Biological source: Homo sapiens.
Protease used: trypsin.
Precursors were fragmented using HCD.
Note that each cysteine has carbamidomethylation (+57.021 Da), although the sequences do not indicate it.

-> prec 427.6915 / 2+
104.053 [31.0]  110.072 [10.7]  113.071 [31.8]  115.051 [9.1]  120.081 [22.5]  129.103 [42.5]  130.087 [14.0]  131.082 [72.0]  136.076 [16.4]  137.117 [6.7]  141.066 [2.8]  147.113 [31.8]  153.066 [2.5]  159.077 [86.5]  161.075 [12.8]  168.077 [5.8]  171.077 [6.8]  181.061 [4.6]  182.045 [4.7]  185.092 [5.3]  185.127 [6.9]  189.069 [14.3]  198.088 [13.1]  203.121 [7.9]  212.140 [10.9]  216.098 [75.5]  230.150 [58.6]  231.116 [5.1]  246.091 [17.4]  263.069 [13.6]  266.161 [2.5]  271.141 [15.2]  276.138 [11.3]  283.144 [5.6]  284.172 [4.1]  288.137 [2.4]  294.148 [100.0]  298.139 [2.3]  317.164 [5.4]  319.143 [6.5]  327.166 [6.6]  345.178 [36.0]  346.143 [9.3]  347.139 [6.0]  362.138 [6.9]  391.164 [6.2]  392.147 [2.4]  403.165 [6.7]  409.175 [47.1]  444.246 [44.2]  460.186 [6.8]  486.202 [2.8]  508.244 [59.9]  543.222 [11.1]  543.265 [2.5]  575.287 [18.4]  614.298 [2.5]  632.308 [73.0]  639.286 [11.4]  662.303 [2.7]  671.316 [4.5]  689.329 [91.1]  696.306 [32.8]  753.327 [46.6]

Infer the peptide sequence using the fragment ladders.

Charge 2+ and m/z 427.6915 put the neutral mass of the precursor at 853.368 Da.

y ions read from the C-terminal end; the starting point is water plus a proton (19.018):
y1 147.113: +128.095 = K
y2 294.148: +147.035 = M(+15.99)
y3 409.175: +115.027 = D
y4 508.244: +99.069 = V
y5 639.286: +131.042 = M
y6 696.306: +57.020 = G
y7 753.327: +57.021 = G
MH+ minus the last y ion: 101.05 = T

b series, N-terminal residue first, counted from a proton (1.007):
b2 159.077: +158.070 = perhaps A + S, or G + T (order unknown)
b3 216.098: +57.021 = G
b4 347.139: +131.041 = M

With a calculated mass of 853.367 Da, TGGMVDM(ox)K is the matched peptide.

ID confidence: secure, 99%
Ion assignments: 104.053 [immonium M], 115.051 [int. GG], 129.103 [y1-H2O+], 130.087 [y1-NH3+], 131.082 [a2+], 141.066 [b2-H2O+], 147.113 [y1+], 159.077 [b2+], 161.075 [int. GM-CO], 189.069 [int. GM], 198.088 [b3-H2O+], 203.121 [int. MV-CO], 216.098 [b3+], 230.150 [y2-CH4SO+], 231.116 [int. MV], 246.091 [int. GGM], 263.069 [int. DM(ox)], 276.138 [y2-H2O+], 288.137 [int. GMV], 294.148 [y2+], 319.143 [a4+], 345.178 [y3-CH4SO+], 346.143 [int. MVD], 347.139 [b4+], 362.138 [int. VDM(ox)], 391.164 [y3-H2O+], 392.147 [y3-NH3+], 403.165 [int. GMVD], 409.175 [y3+], 444.246 [y4-CH4SO+], 508.244 [y4+], 543.222 [b6-H2O+], 575.287 [y5-CH4SO+], 632.308 [y6-CH4SO+], 639.286 [y5+], 689.329 [y7-CH4SO+], 696.306 [y6+], 753.327 [y7+]